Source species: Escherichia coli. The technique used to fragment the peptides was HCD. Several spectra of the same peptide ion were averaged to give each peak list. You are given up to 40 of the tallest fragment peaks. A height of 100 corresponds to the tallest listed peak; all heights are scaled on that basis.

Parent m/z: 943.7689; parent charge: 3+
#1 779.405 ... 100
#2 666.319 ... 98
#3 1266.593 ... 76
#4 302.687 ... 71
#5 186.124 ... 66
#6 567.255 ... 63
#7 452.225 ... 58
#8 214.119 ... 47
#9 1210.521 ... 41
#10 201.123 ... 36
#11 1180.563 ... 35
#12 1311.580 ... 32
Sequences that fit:
- NVYGGN[Deamidated]GLGGSGSSGGAGLSGDDIIVDNYR - low
What each peak is: y6 (779.405); y5 (666.319); y11 (1266.593); a2 (186.124); y4 (567.255); y3 (452.225); b2 (214.119); internal LS (201.123)